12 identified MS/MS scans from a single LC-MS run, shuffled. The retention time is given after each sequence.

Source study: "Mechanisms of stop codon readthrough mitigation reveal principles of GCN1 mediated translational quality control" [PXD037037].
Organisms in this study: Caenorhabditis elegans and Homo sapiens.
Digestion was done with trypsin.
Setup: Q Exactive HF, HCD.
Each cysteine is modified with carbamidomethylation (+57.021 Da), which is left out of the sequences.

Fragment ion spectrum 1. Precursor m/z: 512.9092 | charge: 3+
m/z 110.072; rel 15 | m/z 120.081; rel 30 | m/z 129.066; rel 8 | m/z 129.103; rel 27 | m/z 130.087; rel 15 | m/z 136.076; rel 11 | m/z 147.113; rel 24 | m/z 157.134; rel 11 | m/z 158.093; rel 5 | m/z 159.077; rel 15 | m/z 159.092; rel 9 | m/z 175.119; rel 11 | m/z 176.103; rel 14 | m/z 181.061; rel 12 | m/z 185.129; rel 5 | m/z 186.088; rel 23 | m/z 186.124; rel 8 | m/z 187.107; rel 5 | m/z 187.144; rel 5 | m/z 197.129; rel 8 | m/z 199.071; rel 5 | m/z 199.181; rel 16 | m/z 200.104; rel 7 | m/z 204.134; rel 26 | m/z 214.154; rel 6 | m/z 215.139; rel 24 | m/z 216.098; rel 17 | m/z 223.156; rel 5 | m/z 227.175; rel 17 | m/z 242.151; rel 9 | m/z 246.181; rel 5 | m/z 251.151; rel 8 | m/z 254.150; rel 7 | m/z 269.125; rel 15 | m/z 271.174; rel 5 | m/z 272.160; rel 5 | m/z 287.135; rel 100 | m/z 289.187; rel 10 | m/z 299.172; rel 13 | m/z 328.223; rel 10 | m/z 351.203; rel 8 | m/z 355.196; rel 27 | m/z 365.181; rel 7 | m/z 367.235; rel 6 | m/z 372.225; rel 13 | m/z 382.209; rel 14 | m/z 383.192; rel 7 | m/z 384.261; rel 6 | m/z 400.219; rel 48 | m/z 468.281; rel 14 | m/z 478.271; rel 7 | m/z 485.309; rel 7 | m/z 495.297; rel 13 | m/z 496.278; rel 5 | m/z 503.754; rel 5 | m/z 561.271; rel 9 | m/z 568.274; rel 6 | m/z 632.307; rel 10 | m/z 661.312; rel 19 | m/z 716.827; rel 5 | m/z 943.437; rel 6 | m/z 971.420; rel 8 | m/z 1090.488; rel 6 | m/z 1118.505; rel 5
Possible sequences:
- SQWERPDESAFGK (0.99)
Interpreted peaks:
imm(F) 120.081
y1-H2O 129.103
y1-NH3 130.087
y1 147.113
imm(W) 159.092
y3²⁺ 176.103
y2-H2O 186.124
y2-NH3 187.107
b2-NH3 199.071
y2 204.134
b2 216.098
y3 351.203
y9²⁺ 503.754
y10²⁺ 568.274
y11²⁺ 661.312
y12-NH3²⁺ 716.827
y10-NH3 1118.505
Elution time: 66.3 minutes

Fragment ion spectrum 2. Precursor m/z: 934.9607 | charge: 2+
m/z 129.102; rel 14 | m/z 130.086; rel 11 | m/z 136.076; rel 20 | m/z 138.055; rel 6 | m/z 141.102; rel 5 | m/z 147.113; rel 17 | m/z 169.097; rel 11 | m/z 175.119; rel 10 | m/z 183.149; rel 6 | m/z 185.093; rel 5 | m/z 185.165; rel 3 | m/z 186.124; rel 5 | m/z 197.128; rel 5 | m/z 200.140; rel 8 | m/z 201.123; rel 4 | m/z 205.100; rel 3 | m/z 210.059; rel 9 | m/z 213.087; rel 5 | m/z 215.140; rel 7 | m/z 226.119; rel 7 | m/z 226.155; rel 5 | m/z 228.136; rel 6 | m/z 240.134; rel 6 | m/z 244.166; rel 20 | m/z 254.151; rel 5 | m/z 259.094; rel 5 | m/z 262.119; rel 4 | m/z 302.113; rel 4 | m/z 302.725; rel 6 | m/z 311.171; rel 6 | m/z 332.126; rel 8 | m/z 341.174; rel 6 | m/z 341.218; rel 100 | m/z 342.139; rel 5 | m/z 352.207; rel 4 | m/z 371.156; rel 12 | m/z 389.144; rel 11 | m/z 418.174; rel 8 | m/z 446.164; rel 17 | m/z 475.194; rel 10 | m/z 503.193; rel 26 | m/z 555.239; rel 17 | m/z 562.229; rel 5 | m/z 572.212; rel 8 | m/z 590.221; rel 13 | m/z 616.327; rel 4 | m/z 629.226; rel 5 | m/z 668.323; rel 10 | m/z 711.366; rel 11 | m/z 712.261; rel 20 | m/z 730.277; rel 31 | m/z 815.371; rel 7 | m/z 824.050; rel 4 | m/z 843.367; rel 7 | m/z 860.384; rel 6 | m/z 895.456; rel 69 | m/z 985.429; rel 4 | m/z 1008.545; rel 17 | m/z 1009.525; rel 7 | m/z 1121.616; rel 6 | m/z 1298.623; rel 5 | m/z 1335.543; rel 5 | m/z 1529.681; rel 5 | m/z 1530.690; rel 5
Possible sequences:
- [Gln->pyro-Glu]-QGYGGGSGTIIPSPASDPPK (0.99)
Interpreted peaks:
y1-H2O 129.102
y1-NH3 130.086
imm(Y) 136.076
PA-CO internal 141.102
y1 147.113
PA internal 169.097
PS internal 185.093
TI-H2O internal 197.128
DP internal 213.087
TI internal 215.140
y2-H2O 226.155
y2 244.166
b3 332.126
y3 341.218
PASD internal 371.156
b4 389.144
a5 418.174
b5 446.164
a6 475.194
b6 503.193
PSPASD internal 555.239
a7 562.229
b7-H2O 572.212
b7 590.221
b8-H2O 629.226
y7 711.366
b9-H2O 730.277
b10-H2O 843.367
y9 895.456
y10 1008.545
y11 1121.616
Elution time: 114.2 minutes

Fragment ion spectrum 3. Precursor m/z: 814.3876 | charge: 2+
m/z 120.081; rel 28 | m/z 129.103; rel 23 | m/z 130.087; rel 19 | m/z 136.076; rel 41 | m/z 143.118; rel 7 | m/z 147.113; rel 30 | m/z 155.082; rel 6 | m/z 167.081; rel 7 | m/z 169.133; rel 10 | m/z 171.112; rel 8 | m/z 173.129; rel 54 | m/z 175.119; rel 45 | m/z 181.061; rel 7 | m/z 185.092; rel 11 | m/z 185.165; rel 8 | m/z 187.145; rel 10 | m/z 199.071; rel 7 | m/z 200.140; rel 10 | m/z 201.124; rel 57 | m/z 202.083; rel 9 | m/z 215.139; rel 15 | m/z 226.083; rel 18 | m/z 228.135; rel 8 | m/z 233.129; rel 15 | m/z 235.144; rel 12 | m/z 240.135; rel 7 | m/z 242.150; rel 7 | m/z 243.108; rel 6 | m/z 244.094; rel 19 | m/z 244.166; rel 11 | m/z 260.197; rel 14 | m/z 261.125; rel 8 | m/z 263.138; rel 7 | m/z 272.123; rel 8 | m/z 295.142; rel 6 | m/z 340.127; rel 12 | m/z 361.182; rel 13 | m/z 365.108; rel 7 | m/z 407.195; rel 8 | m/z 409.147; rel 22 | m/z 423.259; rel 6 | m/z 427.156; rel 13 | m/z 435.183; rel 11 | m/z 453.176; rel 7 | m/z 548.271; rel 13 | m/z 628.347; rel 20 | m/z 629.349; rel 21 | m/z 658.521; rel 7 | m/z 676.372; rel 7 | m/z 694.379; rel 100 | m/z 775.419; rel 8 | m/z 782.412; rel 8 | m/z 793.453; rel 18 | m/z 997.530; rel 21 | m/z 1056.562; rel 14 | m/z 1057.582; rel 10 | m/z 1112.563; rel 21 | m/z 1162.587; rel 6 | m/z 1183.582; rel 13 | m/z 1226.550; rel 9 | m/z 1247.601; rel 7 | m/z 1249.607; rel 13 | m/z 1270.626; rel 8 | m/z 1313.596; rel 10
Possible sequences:
- ENNSADGFVPSSYLK (0.99)
Interpreted peaks:
imm(F) 120.081
y1-H2O 129.103
y1-NH3 130.087
imm(Y) 136.076
y1 147.113
PS-H2O internal 167.081
PS internal 185.092
NS internal 202.083
b2-H2O 226.083
b2 244.094
y2 260.197
PSS internal 272.123
b3-H2O 340.127
y3 423.259
b4-H2O 427.156
y10-NH3²⁺ 548.271
y6-H2O 676.372
y6 694.379
y7 793.453
y9 997.530
y10 1112.563
y11 1183.582
y12 1270.626
Elution time: 107.5 minutes

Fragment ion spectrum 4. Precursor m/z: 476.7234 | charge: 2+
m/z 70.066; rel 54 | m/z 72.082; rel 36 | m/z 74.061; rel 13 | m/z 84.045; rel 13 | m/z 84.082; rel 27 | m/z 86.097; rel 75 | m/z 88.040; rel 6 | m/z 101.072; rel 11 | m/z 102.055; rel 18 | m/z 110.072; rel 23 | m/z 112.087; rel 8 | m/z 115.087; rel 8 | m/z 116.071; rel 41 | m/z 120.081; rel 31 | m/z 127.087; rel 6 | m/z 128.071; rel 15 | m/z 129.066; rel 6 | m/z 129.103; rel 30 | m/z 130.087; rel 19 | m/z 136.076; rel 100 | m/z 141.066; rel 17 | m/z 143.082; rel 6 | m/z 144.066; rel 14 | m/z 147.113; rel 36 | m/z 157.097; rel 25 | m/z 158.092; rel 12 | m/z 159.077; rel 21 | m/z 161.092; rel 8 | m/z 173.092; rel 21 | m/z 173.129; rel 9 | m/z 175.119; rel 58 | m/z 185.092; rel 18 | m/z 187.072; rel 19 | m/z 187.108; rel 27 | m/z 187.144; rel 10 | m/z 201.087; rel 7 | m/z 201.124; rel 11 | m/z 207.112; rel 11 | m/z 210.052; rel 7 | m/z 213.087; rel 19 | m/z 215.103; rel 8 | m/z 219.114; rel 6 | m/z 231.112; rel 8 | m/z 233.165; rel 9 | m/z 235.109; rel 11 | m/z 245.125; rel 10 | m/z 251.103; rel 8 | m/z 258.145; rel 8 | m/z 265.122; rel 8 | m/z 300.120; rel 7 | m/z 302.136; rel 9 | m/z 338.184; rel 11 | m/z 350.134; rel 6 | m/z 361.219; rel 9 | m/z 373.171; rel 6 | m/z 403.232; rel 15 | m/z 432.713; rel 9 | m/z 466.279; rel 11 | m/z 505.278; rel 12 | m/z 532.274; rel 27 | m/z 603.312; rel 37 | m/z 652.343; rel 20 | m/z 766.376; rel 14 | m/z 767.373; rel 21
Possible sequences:
- ADYAEVER (0.99)
Interpreted peaks:
imm(V) 72.082
imm(E-H2O) 84.045
imm(D) 88.040
imm(E) 102.055
imm(R-NH3) 112.087
imm(Y) 136.076
y1-NH3 158.092
a2 159.077
y1 175.119
b2 187.072
b3 350.134
y3 403.232
y4 532.274
y5 603.312
y6 766.376
Elution time: 33.5 minutes

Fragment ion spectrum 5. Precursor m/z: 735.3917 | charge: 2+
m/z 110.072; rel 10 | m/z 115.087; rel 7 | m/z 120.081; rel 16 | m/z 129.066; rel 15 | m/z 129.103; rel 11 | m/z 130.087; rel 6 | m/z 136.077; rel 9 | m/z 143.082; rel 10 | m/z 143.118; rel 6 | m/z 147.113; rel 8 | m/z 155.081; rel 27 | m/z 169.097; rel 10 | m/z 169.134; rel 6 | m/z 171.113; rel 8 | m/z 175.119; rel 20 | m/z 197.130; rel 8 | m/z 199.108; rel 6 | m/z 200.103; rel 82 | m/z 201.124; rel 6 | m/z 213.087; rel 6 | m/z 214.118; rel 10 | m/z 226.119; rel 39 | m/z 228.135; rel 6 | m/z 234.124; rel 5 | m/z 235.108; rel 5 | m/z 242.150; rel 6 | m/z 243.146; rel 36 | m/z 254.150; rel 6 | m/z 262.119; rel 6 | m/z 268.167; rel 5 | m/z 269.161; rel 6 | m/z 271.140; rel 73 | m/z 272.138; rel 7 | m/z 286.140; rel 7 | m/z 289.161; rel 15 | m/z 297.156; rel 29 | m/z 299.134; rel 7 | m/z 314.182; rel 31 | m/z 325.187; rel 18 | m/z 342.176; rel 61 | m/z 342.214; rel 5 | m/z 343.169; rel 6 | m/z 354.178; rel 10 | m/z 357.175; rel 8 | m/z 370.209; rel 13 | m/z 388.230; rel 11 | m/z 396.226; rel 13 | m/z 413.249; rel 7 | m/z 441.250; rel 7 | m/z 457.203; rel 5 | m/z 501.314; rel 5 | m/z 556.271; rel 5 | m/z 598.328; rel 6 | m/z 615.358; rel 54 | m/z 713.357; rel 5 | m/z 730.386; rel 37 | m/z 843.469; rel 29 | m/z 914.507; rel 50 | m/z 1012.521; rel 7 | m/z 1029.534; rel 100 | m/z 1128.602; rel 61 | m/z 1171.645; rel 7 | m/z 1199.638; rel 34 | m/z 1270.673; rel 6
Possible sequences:
- AGAAAVDAIDNLVNR (0.99)
Interpreted peaks:
AA-CO internal 115.087
b2 129.066
AA internal 143.082
AV-CO internal 143.118
AV internal 171.113
y1 175.119
b3 200.103
VN internal 214.118
NL internal 228.135
AAV internal 242.150
a4 243.146
b4 271.140
y2-NH3 272.138
AVD internal 286.140
y2 289.161
a5 314.182
b5 342.176
AAVD internal 357.175
y3 388.230
a6 413.249
b6 441.250
y4 501.314
b7 556.271
y5-NH3 598.328
y5 615.358
y6-NH3 713.357
y6 730.386
y7 843.469
y8 914.507
y9 1029.534
y10 1128.602
y11 1199.638
y12 1270.673
Elution time: 125.1 minutes

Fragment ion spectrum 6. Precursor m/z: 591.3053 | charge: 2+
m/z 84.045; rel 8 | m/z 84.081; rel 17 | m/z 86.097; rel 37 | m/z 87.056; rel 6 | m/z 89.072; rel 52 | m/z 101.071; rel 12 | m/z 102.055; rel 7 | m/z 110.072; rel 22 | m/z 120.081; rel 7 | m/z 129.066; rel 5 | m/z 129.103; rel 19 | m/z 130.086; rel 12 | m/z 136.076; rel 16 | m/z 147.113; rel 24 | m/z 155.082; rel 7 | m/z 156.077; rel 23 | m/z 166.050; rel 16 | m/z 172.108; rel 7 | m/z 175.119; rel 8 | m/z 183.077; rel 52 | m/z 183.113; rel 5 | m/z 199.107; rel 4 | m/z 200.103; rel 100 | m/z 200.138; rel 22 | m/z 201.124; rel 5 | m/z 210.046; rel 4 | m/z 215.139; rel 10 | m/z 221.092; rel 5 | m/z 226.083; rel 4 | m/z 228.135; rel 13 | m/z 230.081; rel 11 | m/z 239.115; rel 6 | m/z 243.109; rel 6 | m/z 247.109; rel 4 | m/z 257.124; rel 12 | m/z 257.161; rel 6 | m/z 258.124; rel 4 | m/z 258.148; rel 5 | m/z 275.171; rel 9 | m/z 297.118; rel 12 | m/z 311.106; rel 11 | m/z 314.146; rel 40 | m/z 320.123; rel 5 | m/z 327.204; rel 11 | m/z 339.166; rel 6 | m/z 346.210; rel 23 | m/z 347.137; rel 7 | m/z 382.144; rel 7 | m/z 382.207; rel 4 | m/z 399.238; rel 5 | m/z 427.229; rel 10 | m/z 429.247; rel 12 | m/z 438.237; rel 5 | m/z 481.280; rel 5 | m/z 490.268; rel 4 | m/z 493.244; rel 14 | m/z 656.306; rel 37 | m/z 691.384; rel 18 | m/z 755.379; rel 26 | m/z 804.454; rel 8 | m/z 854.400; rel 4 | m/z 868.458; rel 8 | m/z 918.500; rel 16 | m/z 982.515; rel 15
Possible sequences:
- AQNLVYM[Oxidation]AQK (0.99)
Interpreted peaks:
imm(Q-NH3) 84.045
imm(K-NH3) 84.081
imm(L/I) 86.097
imm(N) 87.056
imm(Q) 101.071
y1-H2O 129.103
y1-NH3 130.086
imm(Y) 136.076
y1 147.113
a2 172.108
b2-NH3 183.077
b2 200.103
NL-CO internal 200.138
NL internal 228.135
QN internal 243.109
y2-H2O 257.161
y2-NH3 258.148
y2 275.171
b3-NH3 297.118
YM[Oxidation] internal 311.106
b3 314.146
NLV internal 327.204
y3 346.210
M[Oxidation]AQ internal 347.137
YM[Oxidation]A internal 382.144
a4 399.238
b4 427.229
y4-CH4SO 429.247
NLVY internal 490.268
y4 493.244
y5 656.306
y6 755.379
y7 868.458
y8-CH4SO 918.500
y8 982.515
Elution time: 44.3 minutes

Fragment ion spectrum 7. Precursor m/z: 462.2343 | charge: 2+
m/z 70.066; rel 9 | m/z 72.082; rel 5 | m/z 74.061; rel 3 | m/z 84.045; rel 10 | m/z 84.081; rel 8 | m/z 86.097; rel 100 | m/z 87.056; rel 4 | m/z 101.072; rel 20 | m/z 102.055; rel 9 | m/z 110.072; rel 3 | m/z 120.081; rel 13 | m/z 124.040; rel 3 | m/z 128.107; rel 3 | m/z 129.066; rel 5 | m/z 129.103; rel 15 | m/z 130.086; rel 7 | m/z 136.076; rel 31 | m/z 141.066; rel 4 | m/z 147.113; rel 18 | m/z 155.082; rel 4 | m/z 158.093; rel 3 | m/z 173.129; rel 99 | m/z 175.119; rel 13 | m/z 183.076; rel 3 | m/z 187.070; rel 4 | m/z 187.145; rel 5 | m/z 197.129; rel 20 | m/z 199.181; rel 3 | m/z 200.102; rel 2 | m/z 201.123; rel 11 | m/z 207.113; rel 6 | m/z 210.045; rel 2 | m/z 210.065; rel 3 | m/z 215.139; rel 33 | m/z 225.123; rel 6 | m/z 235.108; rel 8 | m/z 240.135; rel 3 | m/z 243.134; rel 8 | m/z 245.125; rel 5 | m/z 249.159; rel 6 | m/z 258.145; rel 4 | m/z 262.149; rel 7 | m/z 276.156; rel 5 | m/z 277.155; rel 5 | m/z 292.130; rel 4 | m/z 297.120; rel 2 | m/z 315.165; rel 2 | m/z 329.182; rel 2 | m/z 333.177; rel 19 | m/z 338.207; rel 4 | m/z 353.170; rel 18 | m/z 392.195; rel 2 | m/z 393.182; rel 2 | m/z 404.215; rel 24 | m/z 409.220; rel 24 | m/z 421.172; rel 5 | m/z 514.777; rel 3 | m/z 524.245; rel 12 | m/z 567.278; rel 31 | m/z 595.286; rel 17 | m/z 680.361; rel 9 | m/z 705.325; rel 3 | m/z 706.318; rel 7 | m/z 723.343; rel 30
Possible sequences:
- SIQADFSR (0.99)
Interpreted peaks:
imm(Q-NH3) 84.045
imm(L/I) 86.097
imm(Q) 101.072
imm(F) 120.081
y1-NH3 158.093
a2 173.129
y1 175.119
AD internal 187.070
QA internal 200.102
b2 201.123
FS-CO internal 207.113
FS internal 235.108
y2-NH3 245.125
y2 262.149
b3 329.182
y6-H2O²⁺ 353.170
y3-NH3 392.195
y3 409.220
ADFS internal 421.172
y4 524.245
y5 595.286
y6-H2O 705.325
y6-NH3 706.318
y6 723.343
Elution time: 52.0 minutes

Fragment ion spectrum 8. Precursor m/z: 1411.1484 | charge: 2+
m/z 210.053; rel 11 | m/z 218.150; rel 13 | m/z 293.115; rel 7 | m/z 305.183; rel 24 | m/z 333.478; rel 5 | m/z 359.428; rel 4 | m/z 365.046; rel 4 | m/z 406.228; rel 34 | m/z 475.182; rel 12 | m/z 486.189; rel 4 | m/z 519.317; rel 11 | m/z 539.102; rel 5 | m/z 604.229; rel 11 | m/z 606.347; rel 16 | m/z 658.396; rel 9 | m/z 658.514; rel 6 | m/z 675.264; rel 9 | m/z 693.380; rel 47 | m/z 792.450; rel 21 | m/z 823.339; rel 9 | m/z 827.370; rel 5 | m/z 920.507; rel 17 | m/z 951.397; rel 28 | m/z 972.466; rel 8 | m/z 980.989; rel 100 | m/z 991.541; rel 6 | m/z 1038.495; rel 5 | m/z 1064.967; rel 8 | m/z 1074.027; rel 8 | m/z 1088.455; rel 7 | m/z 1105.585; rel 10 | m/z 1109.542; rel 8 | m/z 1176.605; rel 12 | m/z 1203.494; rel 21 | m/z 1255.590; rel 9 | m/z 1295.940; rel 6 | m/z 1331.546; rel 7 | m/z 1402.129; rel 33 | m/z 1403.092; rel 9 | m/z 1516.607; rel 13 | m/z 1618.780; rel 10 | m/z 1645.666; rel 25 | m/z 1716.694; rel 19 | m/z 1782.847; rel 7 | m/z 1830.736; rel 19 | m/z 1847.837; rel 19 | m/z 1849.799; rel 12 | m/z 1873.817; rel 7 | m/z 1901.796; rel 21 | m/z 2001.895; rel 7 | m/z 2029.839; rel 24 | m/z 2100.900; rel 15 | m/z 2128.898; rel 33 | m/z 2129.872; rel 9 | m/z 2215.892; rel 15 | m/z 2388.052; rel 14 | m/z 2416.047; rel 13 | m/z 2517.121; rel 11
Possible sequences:
- [Gln->pyro-Glu]-QAEYEAADARDQANEANAQVSSLTSAK (0.99)
Interpreted peaks:
y2 218.150
EY internal 293.115
y3 305.183
y4 406.228
b4 475.182
y5 519.317
b5 604.229
y6 606.347
b6 675.264
y7 693.380
y8 792.450
b15²⁺ 823.339
y9 920.507
b18²⁺ 951.397
y19-NH3²⁺ 972.466
y19²⁺ 980.989
y10 991.541
y20²⁺ 1038.495
b20²⁺ 1064.967
y21²⁺ 1074.027
b10 1088.455
y11 1105.585
y22²⁺ 1109.542
y12 1176.605
b11 1203.494
y24²⁺ 1255.590
b12 1331.546
precursor-H2O²⁺ 1402.129
b14 1516.607
y16 1618.780
b15 1645.666
b16 1716.694
b17 1830.736
b18 1901.796
b19 2029.839
b20 2128.898
b23 2416.047
b24 2517.121
Elution time: 103.9 minutes

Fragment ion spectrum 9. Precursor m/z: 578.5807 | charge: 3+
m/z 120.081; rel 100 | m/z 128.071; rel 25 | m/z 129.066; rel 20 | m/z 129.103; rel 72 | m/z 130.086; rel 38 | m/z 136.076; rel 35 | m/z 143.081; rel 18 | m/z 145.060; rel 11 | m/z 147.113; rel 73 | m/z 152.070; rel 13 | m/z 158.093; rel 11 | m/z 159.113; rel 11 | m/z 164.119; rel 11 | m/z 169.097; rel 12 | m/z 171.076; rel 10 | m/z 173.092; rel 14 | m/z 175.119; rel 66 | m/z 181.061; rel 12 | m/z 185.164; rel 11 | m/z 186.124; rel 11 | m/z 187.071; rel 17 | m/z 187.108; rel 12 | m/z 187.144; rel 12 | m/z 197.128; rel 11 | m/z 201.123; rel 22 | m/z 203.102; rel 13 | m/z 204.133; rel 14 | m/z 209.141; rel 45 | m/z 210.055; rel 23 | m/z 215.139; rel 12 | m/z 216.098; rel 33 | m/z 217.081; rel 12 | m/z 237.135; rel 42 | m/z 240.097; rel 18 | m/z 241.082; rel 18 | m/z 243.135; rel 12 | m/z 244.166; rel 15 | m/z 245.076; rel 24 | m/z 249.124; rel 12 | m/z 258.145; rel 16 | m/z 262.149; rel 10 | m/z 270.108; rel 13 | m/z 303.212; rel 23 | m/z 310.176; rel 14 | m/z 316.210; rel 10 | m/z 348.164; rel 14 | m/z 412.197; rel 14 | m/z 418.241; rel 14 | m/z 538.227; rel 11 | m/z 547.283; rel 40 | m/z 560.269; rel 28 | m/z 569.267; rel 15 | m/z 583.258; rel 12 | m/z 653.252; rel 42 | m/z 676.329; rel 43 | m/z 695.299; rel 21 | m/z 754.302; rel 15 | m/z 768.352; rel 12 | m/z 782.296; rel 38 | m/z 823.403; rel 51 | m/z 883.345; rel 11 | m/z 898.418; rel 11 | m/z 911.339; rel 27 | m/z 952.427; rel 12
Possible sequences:
- HVEDGDEEFEEDRK (0.99)
Interpreted peaks:
imm(F) 120.081
y1-H2O 129.103
y1-NH3 130.086
y1 147.113
a2 209.141
ED-CO internal 217.081
b2 237.135
ED internal 245.076
y2 303.212
b3-H2O 348.164
y6²⁺ 412.197
y3 418.241
b5 538.227
y4 547.283
b6 653.252
y5 676.329
a7 754.302
b7 782.296
y6 823.403
a8 883.345
b8 911.339
Elution time: 29.4 minutes

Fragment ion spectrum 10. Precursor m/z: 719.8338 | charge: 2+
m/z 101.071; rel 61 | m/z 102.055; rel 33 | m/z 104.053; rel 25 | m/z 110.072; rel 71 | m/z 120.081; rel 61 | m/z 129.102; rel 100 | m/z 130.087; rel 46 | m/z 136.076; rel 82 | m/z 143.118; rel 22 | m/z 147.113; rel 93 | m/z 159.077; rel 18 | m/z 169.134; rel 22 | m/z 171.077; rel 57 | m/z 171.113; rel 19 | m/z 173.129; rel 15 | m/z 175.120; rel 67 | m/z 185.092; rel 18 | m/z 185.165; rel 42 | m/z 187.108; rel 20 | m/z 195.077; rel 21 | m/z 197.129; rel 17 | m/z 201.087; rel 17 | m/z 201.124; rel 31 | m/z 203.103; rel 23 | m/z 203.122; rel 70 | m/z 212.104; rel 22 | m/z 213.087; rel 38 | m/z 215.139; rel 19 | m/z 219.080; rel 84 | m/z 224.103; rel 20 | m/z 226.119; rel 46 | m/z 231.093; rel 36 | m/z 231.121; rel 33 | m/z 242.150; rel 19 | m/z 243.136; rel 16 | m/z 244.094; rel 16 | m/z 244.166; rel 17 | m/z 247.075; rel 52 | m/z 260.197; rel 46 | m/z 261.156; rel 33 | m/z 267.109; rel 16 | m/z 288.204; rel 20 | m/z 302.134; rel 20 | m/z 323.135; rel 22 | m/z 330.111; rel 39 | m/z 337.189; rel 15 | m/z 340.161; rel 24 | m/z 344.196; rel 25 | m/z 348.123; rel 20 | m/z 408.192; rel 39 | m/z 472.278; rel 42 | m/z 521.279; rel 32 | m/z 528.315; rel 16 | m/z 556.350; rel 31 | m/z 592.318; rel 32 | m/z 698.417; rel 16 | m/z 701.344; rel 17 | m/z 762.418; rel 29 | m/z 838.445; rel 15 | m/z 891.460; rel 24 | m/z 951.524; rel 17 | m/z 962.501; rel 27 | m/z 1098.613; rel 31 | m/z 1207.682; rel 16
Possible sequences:
- DMTEAEGLALM[Oxidation]NK (0.99)
Interpreted peaks:
imm(E) 102.055
imm(M) 104.053
y1-H2O 129.102
y1-NH3 130.087
y1 147.113
a2 219.080
GLA internal 242.150
b2 247.075
y2 261.156
TEA internal 302.134
b3-H2O 330.111
y3-CH4SO 344.196
b3 348.123
y3 408.192
y4 521.279
y5-CH4SO 528.315
y5 592.318
y7-CH4SO 698.417
y7 762.418
y8 891.460
y9 962.501
Elution time: 90.7 minutes

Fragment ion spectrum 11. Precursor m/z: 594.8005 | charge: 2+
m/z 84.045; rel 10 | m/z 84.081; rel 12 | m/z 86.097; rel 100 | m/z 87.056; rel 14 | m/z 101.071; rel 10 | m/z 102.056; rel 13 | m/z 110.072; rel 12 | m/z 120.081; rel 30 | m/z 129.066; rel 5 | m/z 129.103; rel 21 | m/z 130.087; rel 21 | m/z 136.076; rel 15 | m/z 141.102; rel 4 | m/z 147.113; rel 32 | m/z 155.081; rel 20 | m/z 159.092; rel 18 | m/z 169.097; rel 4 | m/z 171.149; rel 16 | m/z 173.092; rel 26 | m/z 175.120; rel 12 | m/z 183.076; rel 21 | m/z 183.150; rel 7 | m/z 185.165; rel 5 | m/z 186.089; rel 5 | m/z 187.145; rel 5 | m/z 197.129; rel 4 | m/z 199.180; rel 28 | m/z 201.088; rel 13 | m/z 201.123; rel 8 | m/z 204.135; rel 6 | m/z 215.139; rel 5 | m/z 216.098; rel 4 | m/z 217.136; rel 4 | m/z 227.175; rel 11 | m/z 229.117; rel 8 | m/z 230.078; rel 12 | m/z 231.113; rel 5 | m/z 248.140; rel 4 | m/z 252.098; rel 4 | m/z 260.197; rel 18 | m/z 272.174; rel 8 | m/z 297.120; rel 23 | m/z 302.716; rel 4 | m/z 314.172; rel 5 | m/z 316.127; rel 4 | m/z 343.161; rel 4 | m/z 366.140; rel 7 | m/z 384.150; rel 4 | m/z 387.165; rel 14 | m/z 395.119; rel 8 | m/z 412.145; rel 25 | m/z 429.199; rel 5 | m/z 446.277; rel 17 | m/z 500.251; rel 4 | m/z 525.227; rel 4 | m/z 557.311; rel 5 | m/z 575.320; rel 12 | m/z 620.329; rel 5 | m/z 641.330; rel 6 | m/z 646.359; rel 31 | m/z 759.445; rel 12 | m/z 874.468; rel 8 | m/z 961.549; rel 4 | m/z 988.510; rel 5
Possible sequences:
- EANDLAEWIK (0.99)
Interpreted peaks:
imm(E-H2O) 84.045
imm(K-NH3) 84.081
imm(L/I) 86.097
imm(N) 87.056
a1 102.056
y1-H2O 129.103
y1-NH3 130.087
y1 147.113
imm(W) 159.092
a2 173.092
b2-H2O 183.076
AN internal 186.089
b2 201.088
DL-CO internal 201.123
DL internal 229.117
ND internal 230.078
y2 260.197
b3-H2O 297.120
LAE internal 314.172
EW internal 316.127
NDL internal 343.161
AEW internal 387.165
b4-H2O 412.145
DLAE internal 429.199
y3 446.277
LAEW internal 500.251
b5-H2O 525.227
y4-H2O 557.311
y4 575.320
y5 646.359
y6 759.445
y7 874.468
y8 988.510
Elution time: 116.4 minutes

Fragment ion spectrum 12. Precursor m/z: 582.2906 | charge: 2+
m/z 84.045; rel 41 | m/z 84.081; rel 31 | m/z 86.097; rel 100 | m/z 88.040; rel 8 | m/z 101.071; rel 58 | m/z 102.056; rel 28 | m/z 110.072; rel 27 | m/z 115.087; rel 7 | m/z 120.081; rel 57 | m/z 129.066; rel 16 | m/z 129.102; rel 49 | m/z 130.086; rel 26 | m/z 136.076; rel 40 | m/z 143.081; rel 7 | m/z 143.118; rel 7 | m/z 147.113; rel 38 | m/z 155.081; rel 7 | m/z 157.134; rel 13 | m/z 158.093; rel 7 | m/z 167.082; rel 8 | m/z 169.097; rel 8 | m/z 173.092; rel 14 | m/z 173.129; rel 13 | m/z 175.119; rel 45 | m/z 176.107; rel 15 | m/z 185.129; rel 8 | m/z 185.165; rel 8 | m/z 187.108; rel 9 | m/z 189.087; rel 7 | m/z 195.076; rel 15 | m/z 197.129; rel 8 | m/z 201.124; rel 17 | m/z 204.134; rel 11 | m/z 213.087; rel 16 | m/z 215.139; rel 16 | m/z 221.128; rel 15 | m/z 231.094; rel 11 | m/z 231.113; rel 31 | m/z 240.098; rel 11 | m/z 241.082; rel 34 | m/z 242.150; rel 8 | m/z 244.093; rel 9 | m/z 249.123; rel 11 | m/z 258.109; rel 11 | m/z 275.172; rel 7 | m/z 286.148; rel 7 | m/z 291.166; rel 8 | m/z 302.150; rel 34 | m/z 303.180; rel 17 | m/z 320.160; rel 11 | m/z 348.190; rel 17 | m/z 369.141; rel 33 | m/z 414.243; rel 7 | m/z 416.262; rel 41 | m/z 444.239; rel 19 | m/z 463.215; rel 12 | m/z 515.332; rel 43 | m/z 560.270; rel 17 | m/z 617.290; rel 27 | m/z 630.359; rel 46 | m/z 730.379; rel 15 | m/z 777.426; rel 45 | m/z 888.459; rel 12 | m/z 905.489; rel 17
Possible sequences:
- EEQFDVLQR (0.99)
Interpreted peaks:
imm(E-H2O) 84.045
imm(L/I) 86.097
imm(D) 88.040
imm(Q) 101.071
a1 102.056
imm(F) 120.081
y1-NH3 158.093
y1 175.119
EQ-H2O internal 240.098
b2-H2O 241.082
LQ internal 242.150
EQ internal 258.109
y2-NH3 286.148
y2 303.180
b3-H2O 369.141
y3 416.262
y7-H2O²⁺ 444.239
y4 515.332
y5 630.359
y6 777.426
y7-NH3 888.459
y7 905.489
Elution time: 83.5 minutes